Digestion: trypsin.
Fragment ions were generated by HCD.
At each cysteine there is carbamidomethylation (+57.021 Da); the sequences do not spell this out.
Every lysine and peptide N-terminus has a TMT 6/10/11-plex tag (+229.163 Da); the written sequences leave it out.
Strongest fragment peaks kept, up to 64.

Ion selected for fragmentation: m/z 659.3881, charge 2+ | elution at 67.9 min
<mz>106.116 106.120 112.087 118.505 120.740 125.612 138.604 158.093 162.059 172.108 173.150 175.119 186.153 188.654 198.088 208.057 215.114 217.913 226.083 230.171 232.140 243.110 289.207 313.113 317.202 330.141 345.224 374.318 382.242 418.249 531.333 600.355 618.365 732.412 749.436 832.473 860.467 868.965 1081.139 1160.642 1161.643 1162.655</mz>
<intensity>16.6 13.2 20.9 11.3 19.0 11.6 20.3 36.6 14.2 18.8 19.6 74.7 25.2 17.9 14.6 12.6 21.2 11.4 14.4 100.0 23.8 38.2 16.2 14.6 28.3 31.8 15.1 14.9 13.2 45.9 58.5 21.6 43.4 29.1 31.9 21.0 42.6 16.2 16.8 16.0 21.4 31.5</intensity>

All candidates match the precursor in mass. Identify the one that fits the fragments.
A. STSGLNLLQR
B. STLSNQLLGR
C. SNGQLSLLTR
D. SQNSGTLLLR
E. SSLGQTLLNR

B fits best.

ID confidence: 0.99
What each peak is: whole tag 230.171 | y(1) 175.119 | b(3) 531.333 | b(2) 418.249 | b(4) 618.365 | b(6) 860.467 | internal NQ 243.110 | y(1)-17 158.093 | internal SNQ 330.141 | b(5) 732.412 | b(1) 317.202 | y(2) 232.140 | b(4)-18 600.355 | y(2)-17 215.114 | a(6) 832.473 | Imm-R-17 112.087 | a(1) 289.207 | y(3) 345.224